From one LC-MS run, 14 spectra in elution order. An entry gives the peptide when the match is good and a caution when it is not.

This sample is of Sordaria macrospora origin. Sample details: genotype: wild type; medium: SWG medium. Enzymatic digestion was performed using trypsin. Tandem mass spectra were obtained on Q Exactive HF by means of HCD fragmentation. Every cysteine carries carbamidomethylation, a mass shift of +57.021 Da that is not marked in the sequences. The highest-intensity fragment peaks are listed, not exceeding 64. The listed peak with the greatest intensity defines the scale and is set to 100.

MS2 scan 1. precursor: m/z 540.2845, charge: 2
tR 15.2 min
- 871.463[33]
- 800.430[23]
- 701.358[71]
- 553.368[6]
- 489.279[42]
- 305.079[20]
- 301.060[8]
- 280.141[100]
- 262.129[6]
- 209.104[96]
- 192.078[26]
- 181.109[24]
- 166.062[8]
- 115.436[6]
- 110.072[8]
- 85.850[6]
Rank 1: AHAVPDGGLSR
Certainty: 0.90
Observed mass: 1078.554 Da
Matched peaks: 110.072 = Imm-H, 181.109 = a2, 209.104 = b2, 262.129 = b3-H2O, 280.141 = b3, 489.279 = y5, 701.358 = y7, 800.430 = y8, 871.463 = y9

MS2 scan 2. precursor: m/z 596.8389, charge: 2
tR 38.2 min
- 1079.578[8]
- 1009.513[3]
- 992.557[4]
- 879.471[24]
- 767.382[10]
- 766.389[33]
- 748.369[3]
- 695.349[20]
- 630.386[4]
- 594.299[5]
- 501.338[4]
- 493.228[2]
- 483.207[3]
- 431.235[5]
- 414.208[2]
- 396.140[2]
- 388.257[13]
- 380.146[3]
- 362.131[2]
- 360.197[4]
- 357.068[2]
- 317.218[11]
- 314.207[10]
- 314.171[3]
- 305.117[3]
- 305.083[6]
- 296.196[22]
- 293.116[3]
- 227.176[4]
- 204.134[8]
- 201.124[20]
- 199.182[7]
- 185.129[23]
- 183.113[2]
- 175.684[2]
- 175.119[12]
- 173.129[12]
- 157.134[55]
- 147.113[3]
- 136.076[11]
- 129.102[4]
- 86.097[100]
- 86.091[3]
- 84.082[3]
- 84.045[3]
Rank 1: ISILATYAGQR
Certainty: 0.99
Observed mass: 1191.663 Da
Matched peaks: 84.045 = Imm-Q-NH3, 86.097 = Imm-L/I, 136.076 = Imm-Y, 173.129 = a2, 175.119 = y1, 183.113 = b2-H2O, 199.182 = internal-IL-CO, 201.124 = b2, 227.176 = internal-IL, 296.196 = b3-H2O, 314.207 = b3, 360.197 = y3, 414.208 = y4-NH3, 431.235 = y4, 594.299 = y5, 695.349 = y6, 748.369 = y7-H2O, 766.389 = y7, 879.471 = y8, 992.557 = y9, 1079.578 = y10
Probable second peptide in the scan: AIESYEIALGK (2+), giving 147.113 = y1, 185.129 = b2, 204.134 = y2, 314.171 = b3, 317.218 = y3, 388.257 = y4, 501.338 = y5, 630.386 = y6, 1009.513 = y9

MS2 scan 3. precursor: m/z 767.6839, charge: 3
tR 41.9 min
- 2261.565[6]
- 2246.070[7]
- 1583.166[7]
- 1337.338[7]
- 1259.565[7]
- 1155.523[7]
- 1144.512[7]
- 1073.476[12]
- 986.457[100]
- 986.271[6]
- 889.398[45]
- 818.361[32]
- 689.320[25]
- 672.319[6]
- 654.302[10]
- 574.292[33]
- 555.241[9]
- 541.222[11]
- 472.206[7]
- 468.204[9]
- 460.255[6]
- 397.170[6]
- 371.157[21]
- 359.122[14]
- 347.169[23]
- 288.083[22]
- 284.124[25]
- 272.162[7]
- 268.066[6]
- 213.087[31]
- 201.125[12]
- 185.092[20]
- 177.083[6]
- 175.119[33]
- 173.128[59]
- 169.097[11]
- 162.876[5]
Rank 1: no confident match
Observed mass: 2300.030 Da

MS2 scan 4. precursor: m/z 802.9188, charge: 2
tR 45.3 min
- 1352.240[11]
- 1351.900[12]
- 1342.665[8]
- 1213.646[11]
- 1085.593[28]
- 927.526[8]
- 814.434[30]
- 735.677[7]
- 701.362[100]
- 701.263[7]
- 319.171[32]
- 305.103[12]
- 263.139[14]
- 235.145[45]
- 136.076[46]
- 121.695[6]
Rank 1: YVEQGTLIPLGDGSR
Certainty: 0.99
Observed mass: 1603.823 Da
Matched peaks: 136.076 = Imm-Y, 235.145 = a2, 263.139 = b2, 319.171 = y3, 701.362 = y7, 814.434 = y8, 927.526 = y9, 1085.593 = y11, 1213.646 = y12

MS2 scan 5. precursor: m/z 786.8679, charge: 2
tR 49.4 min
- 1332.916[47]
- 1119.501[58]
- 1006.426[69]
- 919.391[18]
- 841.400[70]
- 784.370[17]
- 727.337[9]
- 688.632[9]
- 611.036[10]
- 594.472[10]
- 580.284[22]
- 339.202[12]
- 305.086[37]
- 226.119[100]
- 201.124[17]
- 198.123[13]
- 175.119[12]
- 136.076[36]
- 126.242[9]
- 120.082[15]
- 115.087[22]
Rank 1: DIPQISGGWEDEAR
Certainty: 0.90
Observed mass: 1571.721 Da
Matched peaks: 175.119 = y1, 201.124 = a2, 339.202 = internal-IPQ, 919.391 = y8, 1006.426 = y9, 1119.501 = y10

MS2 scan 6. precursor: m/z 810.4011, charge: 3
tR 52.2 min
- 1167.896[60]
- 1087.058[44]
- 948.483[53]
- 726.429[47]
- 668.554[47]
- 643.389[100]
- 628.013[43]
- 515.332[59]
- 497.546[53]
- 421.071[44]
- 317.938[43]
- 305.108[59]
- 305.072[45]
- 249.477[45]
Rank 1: NSPLAVDHVAGGSFESAM[+15.9949]QLLNR
Certainty: 0.60
Observed mass: 2428.181 Da
Matched peaks: 515.332 = y4, 643.389 = y5, 726.429 = y6-CH4SO, 948.483 = y8

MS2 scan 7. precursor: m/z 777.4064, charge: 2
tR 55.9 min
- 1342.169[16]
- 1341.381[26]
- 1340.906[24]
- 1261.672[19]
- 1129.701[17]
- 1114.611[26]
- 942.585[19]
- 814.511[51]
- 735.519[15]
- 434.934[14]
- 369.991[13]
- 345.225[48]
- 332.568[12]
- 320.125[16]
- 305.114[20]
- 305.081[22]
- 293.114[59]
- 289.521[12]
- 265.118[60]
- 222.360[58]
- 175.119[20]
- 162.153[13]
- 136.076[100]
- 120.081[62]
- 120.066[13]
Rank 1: YEFGDQGSILVAVR
Certainty: 0.90
Observed mass: 1552.798 Da
Matched peaks: 120.081 = Imm-F, 136.076 = Imm-Y, 175.119 = y1, 265.118 = a2, 293.114 = b2, 320.125 = internal-FGD, 345.225 = y3, 814.511 = y8, 942.585 = y9, 1114.611 = y11, 1261.672 = y12

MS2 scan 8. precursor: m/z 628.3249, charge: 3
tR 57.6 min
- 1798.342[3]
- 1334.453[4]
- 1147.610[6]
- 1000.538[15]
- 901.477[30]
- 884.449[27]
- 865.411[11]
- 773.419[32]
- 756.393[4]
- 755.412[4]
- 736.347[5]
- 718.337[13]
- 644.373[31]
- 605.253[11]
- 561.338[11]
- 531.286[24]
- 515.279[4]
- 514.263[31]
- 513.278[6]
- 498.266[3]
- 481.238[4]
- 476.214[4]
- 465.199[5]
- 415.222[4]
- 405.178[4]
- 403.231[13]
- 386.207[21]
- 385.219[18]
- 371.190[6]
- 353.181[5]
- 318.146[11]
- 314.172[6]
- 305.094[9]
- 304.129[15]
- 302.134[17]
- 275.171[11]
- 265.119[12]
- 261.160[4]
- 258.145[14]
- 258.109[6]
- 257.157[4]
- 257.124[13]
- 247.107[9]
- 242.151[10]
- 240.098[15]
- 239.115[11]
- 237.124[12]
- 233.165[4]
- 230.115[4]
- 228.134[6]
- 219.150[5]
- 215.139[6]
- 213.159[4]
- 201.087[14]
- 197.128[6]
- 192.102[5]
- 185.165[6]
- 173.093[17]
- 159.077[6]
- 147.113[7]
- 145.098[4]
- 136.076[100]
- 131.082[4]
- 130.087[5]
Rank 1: GTYTAELFVQEIQQQK
Certainty: 0.99
Observed mass: 1881.953 Da
Matched peaks: 130.087 = y1-NH3, 131.082 = a2, 136.076 = Imm-Y, 145.098 = internal-TA-CO, 147.113 = y1, 159.077 = b2, 173.093 = internal-TA, 201.087 = internal-AE, 228.134 = internal-VQ, 230.115 = internal-QE-CO, 233.165 = internal-LF-CO, 237.124 = internal-TY-CO, 240.098 = internal-QE-H2O, 242.151 = internal-IQ, 247.107 = internal-TY-H2O, 257.124 = internal-QQ, 258.109 = internal-QE, 258.145 = y2-NH3, 261.160 = internal-LF, 265.119 = internal-TY, 275.171 = y2, 302.134 = internal-TAE, 304.129 = b3-H2O, 314.172 = y5-NH3²⁺, 353.181 = internal-QEI-H2O, 371.190 = internal-QEI, 385.219 = y3-H2O, 386.207 = y3-NH3, 403.231 = y3, 405.178 = b4-H2O, 415.222 = internal-TAEL, 465.199 = internal-YTAE, 476.214 = b5-H2O, 498.266 = internal-IQQQ, 513.278 = y4-H2O, 514.263 = y4-NH3, 531.286 = y4, 605.253 = b6-H2O, 644.373 = y5, 718.337 = b7-H2O, 736.347 = b7, 755.412 = y6-H2O, 756.393 = y6-NH3, 773.419 = y6, 865.411 = b8-H2O, 884.449 = y7-NH3, 901.477 = y7, 1000.538 = y8, 1147.610 = y9

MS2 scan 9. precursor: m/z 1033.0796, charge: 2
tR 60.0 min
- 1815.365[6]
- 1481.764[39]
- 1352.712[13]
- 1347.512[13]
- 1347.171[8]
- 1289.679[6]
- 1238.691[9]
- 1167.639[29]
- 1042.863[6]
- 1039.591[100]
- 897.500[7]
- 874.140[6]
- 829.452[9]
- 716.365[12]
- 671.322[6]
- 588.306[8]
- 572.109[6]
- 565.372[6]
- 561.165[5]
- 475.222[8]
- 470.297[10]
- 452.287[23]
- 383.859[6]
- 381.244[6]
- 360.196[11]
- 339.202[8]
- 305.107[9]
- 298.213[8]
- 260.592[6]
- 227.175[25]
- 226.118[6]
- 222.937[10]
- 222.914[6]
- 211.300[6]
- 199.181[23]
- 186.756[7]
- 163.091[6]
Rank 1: no confident match
Observed mass: 2064.145 Da
Some peaks fit a peptide that may have been co-isolated: IIAATIENAQPILQIDNAR (2+), giving 227.175 = b2, 298.213 = b3, 360.196 = y3, 470.297 = b5, 475.222 = y4, 588.306 = y5, 716.365 = y6, 829.452 = y7, 897.500 = b9, 1039.591 = y9, 1238.691 = y11, 1481.764 = y13

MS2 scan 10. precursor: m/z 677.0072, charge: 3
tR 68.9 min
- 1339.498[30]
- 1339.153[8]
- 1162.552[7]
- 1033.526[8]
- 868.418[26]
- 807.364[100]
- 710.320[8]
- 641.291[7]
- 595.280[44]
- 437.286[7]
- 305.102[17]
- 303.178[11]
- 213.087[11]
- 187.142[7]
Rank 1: [-17.0265]-QSLSNQNLQLLPDYEQR
Certainty: 0.90
Observed mass: 2028.000 Da
Matched peaks: 213.087 = internal-PD, 303.178 = y2, 595.280 = y4, 641.291 = b6, 807.364 = y6, 868.418 = b8, 1033.526 = y8

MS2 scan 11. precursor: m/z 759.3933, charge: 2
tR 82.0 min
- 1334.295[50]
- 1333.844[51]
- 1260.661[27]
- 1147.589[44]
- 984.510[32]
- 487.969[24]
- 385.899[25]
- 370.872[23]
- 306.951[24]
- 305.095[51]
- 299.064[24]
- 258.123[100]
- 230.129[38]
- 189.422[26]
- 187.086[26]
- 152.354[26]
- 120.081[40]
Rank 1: AWLYSSVLEFFR
Certainty: 0.85
Observed mass: 1516.772 Da
Matched peaks: 120.081 = Imm-F, 230.129 = a2, 258.123 = b2, 984.510 = y8, 1147.589 = y9, 1260.661 = y10

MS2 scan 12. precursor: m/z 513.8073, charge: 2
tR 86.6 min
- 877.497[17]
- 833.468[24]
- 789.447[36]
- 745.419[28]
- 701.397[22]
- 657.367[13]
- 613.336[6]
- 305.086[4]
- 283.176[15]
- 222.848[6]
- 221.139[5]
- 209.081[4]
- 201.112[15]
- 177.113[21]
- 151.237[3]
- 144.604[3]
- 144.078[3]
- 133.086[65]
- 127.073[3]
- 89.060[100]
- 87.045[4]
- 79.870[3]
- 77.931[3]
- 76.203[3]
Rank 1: unidentified
Observed mass: 1025.600 Da

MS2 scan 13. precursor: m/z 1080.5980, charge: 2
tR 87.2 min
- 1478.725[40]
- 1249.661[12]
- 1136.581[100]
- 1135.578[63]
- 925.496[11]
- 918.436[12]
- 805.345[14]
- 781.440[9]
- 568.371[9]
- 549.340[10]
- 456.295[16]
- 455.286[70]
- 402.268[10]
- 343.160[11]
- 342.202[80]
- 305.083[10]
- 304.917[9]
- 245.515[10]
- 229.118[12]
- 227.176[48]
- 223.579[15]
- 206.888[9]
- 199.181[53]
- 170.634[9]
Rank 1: not identified
Observed mass: 2159.181 Da

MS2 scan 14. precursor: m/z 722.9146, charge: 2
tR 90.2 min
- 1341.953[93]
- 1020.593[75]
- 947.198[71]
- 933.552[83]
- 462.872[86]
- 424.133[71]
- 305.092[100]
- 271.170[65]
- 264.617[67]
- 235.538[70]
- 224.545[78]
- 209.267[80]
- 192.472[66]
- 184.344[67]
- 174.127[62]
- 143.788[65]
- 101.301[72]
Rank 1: [-17.0265]-QISISGLLFTINR
Certainty: 0.55
Observed mass: 1443.815 Da
Matched peaks: 933.552 = y8, 1020.593 = y9